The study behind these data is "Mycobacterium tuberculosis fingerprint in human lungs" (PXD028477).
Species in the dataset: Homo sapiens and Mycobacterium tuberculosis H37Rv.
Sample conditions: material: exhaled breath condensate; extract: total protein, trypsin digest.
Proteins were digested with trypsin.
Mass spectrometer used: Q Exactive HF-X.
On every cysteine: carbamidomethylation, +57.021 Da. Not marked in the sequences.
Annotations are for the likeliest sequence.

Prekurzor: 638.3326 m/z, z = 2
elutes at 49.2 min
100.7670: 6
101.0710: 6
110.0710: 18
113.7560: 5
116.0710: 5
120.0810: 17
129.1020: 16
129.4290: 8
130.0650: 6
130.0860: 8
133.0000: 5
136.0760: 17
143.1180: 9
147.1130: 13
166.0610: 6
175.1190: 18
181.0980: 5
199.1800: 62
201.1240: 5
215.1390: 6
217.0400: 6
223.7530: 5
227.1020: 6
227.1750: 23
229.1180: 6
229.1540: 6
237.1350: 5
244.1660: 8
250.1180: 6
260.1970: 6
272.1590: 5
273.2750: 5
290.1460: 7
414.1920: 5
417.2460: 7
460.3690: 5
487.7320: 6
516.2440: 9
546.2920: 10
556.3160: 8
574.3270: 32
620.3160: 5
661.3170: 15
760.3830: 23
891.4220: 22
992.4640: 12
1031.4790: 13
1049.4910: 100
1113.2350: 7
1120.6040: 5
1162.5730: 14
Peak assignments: 175.1190 y1 +R, 417.2460 y3 +LE, 546.2920 y4 +E, 661.3170 y5 +D, 760.3830 y6 +V, 891.4220 y7 +M, 992.4640 y8 +T, 1049.4910 y9 +G, 1162.5730 y10 +L, 227.1750 b2 +IL, 487.7320 y8-H2O 2+, 1031.4790 y9-H2O, 516.2440 y9-H2O 2+, 199.1800 a2, 272.1590 int LGT
Peptide call: ILGTMVDELER
Assignment confidence: very high
Other candidates: none
Mods: none; Molecular formula: C54H94N14O19S; Theoretical neutral mass: 1274.6540 Da; Mass error: -2.7 ppm; Intensity explained: 54%; Protein: Putative acyltransferase Rv0859 (fadA, O53871); Position in protein: 368-378; Measured neutral mass: 1274.651 Da; Termini: one end was not made by the enzyme; Order taken from the database: L9-E10